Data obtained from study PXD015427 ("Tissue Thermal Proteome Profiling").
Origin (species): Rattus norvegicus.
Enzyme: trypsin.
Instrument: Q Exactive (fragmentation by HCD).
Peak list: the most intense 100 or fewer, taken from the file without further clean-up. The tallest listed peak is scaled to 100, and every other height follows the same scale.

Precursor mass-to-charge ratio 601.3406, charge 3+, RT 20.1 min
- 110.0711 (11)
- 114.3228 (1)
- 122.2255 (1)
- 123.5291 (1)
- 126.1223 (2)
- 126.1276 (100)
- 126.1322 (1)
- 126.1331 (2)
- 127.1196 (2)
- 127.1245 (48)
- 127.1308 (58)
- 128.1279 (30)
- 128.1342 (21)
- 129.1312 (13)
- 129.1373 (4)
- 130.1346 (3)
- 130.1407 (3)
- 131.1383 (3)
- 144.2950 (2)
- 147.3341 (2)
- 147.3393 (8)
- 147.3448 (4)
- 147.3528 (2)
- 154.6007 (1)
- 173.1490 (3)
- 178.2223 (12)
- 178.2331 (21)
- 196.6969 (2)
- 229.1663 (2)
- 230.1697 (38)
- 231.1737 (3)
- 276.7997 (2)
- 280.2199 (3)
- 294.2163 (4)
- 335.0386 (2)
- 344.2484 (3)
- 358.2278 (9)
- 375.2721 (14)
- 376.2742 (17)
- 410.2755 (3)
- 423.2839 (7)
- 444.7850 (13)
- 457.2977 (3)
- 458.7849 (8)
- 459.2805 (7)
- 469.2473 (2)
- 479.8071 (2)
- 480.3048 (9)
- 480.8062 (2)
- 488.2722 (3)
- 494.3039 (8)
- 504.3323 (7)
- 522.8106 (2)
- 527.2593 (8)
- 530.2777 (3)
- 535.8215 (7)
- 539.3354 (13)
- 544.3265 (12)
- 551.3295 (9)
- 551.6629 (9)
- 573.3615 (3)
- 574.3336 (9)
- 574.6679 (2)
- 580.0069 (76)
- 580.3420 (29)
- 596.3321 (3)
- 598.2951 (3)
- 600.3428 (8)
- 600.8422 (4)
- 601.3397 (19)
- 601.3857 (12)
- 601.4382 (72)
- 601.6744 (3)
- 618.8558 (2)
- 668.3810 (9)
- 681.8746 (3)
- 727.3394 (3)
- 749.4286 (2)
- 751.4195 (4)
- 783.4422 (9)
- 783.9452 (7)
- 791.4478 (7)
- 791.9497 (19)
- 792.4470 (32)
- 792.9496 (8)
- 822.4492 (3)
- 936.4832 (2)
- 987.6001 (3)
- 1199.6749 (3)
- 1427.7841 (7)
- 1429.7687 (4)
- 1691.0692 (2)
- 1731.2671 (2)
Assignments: 126.1223: reporter; 126.1276: reporter; 126.1322: reporter; 126.1331: reporter; 127.1196: reporter; 127.1245: reporter; 127.1308: reporter; 128.1279: reporter; 128.1342: reporter; 129.1312: reporter; 129.1373: reporter; 130.1346: reporter; 130.1407: reporter; 131.1383: reporter; 230.1697: tag ion; 231.1737: tag ion isotope; 294.2163: b1^2+; 376.2742: y1; 458.7849: b4^2+; 494.3039: b5^2+; 539.3354: y2; 580.0069: p-CH4SO^3+; 580.3420: p-CH4SO^3+ isotope; 601.3397: p^3+; 601.6744: p^3+ isotope; 668.3810: y3; 751.4195: y4-CH4SO; 822.4492: y5-CH4SO; 987.6001: b5; 1199.6749: b7-CH4SO
Candidates:
1. [TMT6plex]-K[TMT6plex]QSNAM[Oxidation]EYK[TMT6plex] (confidence 90%)
Mods: a TMT 6/10/11-plex tag on the N-terminus, a TMT 6/10/11-plex tag on K1, oxidation on M6 and a TMT 6/10/11-plex tag on K9 | Precursor error: -0.7 ppm | Bonds covered: 6 of 8 | From protein: Calnexin (Canx, P35565) | Location: 508-516 | Precursor neutral mass: 1801.000 Da | Order taken from the database: Q2-N4